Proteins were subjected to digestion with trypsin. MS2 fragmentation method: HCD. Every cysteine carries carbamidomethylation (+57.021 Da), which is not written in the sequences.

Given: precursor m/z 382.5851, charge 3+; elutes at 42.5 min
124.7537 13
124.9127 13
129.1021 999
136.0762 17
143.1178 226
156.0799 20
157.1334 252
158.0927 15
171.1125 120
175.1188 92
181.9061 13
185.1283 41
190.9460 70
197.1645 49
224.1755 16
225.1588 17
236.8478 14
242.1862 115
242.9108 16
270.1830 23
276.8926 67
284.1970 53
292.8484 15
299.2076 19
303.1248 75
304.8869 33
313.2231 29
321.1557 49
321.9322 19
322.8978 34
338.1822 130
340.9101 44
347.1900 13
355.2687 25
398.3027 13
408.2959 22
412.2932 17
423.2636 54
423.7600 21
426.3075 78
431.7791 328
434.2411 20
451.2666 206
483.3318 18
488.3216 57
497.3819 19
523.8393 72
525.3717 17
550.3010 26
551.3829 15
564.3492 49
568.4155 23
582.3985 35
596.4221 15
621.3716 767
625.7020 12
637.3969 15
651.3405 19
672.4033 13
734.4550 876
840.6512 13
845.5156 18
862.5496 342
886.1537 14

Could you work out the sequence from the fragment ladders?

From precursor m/z 382.5851 and charge 3+, the neutral mass comes to 1144.733 Da.

y series, read from the C-terminus, beginning at water plus a proton (19.018):
y1 175.1188: +156.1010 = R
y2 338.1822: +163.0634 = Y
y3 451.2666: +113.0844 = L/I
y4 564.3492: +113.0826 = L/I
y5 621.3716: +57.0224 = G
y6 734.4550: +113.0834 = L/I
y7 862.5496: +128.0946 = K
From the last y ion to the intact peptide (MH+): 283.19 = a stretch that the mass alone does not identify

From the N-terminus, the b series, with one proton (1.007) as its origin:
b2 171.1125: +170.1052 = a gap, perhaps A + V, or G + L/I
b3 284.1970: +113.0845 = L/I
b4 412.2932: +128.0962 = K
b5 525.3717: +113.0785 = L/I
b6 582.3985: +57.0268 = G

What the steps support is <170.1052>LKLGLLYR; they leave the rest open. L = Leu or Ile.

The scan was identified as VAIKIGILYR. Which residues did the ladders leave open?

- VA: calculated 170.106, observed 170.1052
The peptide's calculated mass is 1144.733 Da.

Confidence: confident
Assignments: 136.0762: immonium Y; 143.1178: a2+; 157.1334: internal-AI-CO; 158.0927: y1-NH3+; 171.1125: b2+; 175.1188: y1+; 185.1283: internal-AI; 242.1862: internal-IK; 284.1970: b3+; 299.2076: internal-KIG; 313.2231: internal-AIK; 321.1557: y2-NH3+; 338.1822: y2+; 355.2687: internal-IKI; 412.2932: b4+; 423.2636: y7-NH3++; 426.3075: internal-AIKI; 431.7791: y7++; 434.2411: y3-NH3+; 451.2666: y3+; 488.3216: y8++; 497.3819: a5+; 523.8393: y9++; 525.3717: b5+; 564.3492: y4+; 582.3985: b6+; 621.3716: y5+; 734.4550: y6+; 862.5496: y7+